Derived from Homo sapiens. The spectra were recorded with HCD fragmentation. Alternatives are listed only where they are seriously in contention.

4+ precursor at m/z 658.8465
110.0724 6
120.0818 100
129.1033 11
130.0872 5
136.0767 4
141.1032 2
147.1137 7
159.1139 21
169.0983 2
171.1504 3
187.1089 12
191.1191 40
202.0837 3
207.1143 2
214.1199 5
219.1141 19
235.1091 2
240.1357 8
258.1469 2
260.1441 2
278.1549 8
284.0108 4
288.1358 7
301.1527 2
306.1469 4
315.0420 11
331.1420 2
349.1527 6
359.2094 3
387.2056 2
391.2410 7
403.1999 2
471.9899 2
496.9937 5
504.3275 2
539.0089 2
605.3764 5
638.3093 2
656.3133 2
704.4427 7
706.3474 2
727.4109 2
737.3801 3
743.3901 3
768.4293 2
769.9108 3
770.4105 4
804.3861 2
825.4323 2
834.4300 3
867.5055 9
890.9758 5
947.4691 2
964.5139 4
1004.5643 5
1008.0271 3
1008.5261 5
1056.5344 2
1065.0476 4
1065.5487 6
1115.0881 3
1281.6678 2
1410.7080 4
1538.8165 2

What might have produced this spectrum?
FASVVNSFIEKENYHYVTILMK (99%)

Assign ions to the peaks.
- y1 +K, 147.1137
- y2 +M, 278.1549
- y3 +L, 391.2410
- y4 +I, 504.3275
- y5 +T, 605.3764
- y6 +V, 704.4427
- y7 +Y, 867.5055
- y8 +H, 1004.5643
- y10 +NY, 1281.6678
- y11 +E, 1410.7080
- y12 +K, 1538.8165
- y12++, 769.9108
- y13++ +E, 834.4300
- y14++ +I, 890.9758
- y15++ +F, 964.5139
- y16++ +S, 1008.0271
- y17++ +N, 1065.0476
- y18+++ +V, 743.3901
- b2 +FA, 219.1141
- b3 +S, 306.1469
- y1-H2O, 129.1033
- y1-NH3, 130.0872
- y2-H2O, 260.1441
- y13-H2O++, 825.4323
- y17-NH3++, 1056.5344
- b3-H2O, 288.1358
- b4-H2O, 387.2056
- a2, 191.1191
- int. SV-CO, 159.1139
- int. SV-H2O, 169.0983
- int. SV, 187.1089
- int. NS, 202.0837
- int. SF-CO, 207.1143
- int. VN, 214.1199
- int. SF, 235.1091
- int. EK-H2O, 240.1357
- int. EK, 258.1469
- int. VNS, 301.1527
- int. NSF-H2O, 331.1420
- int. NSF, 349.1527
- H immonium, 110.0724
- F immonium, 120.0818
- Y immonium, 136.0767
- y12++ iso1, 770.4105
- y16++ iso1, 1008.5261
- y17++ iso1, 1065.5487

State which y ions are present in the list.
y1, y2, y3, y4, y5, y6, y7, y8, y10, y11, y12, y13, y14, y15, y16, y17 and y18.

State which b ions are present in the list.
b2 and b3.

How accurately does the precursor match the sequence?
Since the calculated m/z is 658.8425, the error works out to +6.1 ppm.

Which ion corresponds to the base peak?
m/z 120.0818 represents F immonium, namely the immonium ion of phenylalanine.